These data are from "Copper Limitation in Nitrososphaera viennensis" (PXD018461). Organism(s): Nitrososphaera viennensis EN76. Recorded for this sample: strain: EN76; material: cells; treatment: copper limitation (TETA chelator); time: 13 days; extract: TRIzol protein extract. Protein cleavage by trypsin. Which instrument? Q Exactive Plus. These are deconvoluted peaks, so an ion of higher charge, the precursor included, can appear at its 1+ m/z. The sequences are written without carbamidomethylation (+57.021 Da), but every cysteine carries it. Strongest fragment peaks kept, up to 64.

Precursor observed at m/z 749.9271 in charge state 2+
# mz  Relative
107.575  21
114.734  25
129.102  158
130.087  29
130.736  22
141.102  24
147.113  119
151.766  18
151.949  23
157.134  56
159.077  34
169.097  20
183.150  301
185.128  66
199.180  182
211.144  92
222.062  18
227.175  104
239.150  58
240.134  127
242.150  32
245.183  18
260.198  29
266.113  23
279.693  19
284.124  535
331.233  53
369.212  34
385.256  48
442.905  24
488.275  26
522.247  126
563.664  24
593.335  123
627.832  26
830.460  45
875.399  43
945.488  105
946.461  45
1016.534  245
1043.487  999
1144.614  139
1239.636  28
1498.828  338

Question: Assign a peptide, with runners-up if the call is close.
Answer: LLQKADEELQALK (almost certain, 99%)

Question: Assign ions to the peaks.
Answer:
- 129.102: y1-18
- 130.087: y1-17
- 147.113: y1
- 199.180: a2
- 227.175: b2
- 260.198: y2
- 331.233: y3
- 627.832: y11-18^2
- 830.460: y7
- 945.488: y8
- 1016.534: y9
- 1144.614: y10

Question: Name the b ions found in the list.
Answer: b2.